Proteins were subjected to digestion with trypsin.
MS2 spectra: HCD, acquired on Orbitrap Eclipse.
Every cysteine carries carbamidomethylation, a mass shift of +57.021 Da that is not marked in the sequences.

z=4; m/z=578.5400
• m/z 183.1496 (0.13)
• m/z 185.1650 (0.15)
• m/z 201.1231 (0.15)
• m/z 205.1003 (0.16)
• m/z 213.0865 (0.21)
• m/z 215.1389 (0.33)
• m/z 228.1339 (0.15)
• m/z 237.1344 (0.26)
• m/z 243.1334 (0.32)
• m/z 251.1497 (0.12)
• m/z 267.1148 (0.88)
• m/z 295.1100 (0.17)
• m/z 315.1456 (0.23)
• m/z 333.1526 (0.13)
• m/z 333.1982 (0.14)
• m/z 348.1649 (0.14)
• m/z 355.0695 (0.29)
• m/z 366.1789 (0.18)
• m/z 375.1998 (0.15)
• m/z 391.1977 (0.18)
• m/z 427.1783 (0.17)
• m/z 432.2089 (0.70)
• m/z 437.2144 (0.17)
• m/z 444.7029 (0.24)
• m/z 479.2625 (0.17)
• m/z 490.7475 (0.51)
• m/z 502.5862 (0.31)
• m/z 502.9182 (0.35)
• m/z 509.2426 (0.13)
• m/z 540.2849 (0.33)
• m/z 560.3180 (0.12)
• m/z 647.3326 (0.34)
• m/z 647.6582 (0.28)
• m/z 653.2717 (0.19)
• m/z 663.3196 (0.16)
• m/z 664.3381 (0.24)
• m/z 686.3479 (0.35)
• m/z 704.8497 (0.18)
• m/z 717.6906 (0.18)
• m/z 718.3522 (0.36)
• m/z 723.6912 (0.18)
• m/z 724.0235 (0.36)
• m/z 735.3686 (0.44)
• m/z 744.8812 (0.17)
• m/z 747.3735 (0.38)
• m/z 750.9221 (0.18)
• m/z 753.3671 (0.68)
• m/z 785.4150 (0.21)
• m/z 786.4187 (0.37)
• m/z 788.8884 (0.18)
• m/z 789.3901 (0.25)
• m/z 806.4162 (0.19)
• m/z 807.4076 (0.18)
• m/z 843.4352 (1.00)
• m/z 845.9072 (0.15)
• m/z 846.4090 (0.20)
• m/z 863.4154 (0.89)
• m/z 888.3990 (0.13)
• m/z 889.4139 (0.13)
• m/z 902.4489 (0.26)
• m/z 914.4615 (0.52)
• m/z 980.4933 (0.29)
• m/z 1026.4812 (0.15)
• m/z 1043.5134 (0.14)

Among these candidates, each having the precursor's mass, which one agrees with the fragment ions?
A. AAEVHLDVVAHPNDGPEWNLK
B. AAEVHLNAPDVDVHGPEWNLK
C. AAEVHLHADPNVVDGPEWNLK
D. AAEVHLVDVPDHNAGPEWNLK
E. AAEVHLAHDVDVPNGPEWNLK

Choice B, AAEVHLNAPDVDVHGPEWNLK.

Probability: 0.99
Peaks accounted for:
213.0865: internal PD
228.1339: internal LN
237.1344: internal VH
251.1497: internal HL
348.1649: internal EVH-18
366.1789: internal EVH
427.1783: internal PDVD
437.2144: internal AEVH
479.2625: internal EVHL
490.7475: y(8)^2
502.5862: y(13)^3
502.9182: y(13)^3 iso1
509.2426: b(15)^3
540.2849: y(9)^2
560.3180: y(4)
647.3326: y(11)^2
647.6582: y(17)^3
704.8497: y(12)^2
718.3522: b(7)-17
723.6912: y(19)^3
724.0235: y(19)^3 iso1
735.3686: b(7)
747.3735: y(20)^3
753.3671: y(13)^2
786.4187: y(6)
788.8884: y(14)^2
789.3901: b(8)-17
806.4162: b(8)
843.4352: y(7)
845.9072: y(15)^2
846.4090: y(15)^2 iso1
902.4489: y(16)^2
980.4933: y(8)
1026.4812: b(19)^2
Probable second peptide in the scan: LEEVTFSGFK, 2+, precursor 578.79. Ions: b(2) 243.1334, y(6) 686.3479, y(7) 785.4150, b(8) 863.4154, y(8) 914.4615